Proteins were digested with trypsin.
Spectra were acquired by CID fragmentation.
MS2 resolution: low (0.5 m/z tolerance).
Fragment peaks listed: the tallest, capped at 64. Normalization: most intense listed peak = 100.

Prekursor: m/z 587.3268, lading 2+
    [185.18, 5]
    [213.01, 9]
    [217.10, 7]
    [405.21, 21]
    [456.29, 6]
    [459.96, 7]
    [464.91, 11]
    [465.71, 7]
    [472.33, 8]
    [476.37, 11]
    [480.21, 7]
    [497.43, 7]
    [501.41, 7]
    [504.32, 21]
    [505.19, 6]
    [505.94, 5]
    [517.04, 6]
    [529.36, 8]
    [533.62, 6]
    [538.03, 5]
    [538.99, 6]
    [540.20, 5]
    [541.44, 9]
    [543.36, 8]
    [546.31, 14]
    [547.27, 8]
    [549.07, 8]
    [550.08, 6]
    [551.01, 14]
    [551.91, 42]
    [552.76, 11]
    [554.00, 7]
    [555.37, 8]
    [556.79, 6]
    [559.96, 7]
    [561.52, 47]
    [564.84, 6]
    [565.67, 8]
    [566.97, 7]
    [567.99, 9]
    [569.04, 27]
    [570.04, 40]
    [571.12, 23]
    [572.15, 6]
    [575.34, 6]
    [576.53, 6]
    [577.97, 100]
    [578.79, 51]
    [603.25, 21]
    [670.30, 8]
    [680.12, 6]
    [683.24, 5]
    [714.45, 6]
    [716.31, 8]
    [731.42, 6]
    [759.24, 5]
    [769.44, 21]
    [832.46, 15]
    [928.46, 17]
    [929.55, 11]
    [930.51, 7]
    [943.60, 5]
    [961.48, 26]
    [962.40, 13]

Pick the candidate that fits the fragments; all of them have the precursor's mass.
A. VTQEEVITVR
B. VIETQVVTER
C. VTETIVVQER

B, i.e. VIETQVVTER.

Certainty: very high
Ion assignments: 405.21 = y3, 504.32 = y4, 603.25 = y5, 731.42 = y6, 832.46 = y7, 961.48 = y8, 213.01 = b2, 670.30 = b6, 769.44 = b7, 714.45 = y6-NH3, 185.18 = a2, 577.97 = precursor-H2O 2+, 505.19 = y4 iso1, 962.40 = y8 iso1